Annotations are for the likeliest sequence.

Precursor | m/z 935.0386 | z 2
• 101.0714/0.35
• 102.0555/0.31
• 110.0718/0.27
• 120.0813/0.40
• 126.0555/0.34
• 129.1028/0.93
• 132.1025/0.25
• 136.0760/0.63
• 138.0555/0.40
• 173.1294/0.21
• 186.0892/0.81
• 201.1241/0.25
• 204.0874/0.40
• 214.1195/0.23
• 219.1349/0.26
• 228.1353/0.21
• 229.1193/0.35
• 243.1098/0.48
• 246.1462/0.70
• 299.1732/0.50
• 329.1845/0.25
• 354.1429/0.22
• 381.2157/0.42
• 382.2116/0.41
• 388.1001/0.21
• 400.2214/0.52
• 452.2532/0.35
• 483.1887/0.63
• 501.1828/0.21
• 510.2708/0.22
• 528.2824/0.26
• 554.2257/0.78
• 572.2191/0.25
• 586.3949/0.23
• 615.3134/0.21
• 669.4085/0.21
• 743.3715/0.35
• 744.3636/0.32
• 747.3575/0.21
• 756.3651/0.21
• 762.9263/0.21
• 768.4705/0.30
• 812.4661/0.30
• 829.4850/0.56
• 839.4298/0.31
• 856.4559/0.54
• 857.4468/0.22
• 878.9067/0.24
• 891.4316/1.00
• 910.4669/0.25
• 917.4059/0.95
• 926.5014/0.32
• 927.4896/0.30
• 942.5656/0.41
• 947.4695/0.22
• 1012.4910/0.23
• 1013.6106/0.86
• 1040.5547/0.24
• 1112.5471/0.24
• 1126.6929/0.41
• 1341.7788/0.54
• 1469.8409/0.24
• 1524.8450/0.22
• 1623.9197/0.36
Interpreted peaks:
mz,ion
101.0714,immonium Q
102.0555,immonium E
132.1025,y(1)
186.0892,b(2)
214.1195,int. VN
228.1353,y(2)-18
229.1193,y(2)-17
246.1462,y(2)
299.1732,b(3)
329.1845,int. NLT
382.2116,b(4)-18
400.2214,b(4)
510.2708,b(5)-18
528.2824,b(5)
586.3949,y(5)
615.3134,b(6)
743.3715,b(7)
762.9263,b(14)^2+
812.4661,b(15)^2+
829.4850,y(7)
839.4298,b(8)-17
856.4559,b(8)
910.4669,b(9)-17
927.4896,b(9)
942.5656,y(8)
1013.6106,y(9)
1126.6929,y(10)
1341.7788,y(12)
1469.8409,y(13)
1524.8450,b(14)
1623.9197,b(15)
Potential peptides: {"ANLTQSQIALNEKLVNL": "99%"}
Formula: C81H141N23O27
Precursor error: +13.9 ppm
Explained intensity: 48%
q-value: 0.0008
Species: Homo sapiens
Neutral mass: 1868.063 Da
Residues whose order the peaks leave open: A1-N2, N11-E12, K13-L14

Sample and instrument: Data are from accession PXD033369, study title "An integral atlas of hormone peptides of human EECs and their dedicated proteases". The sample comes from Homo sapiens. Conditions of this sample: genotype: PCSK1 knockout. Peptides were produced with trypsin as the protease. Acquisition was done on Orbitrap Exploris 480.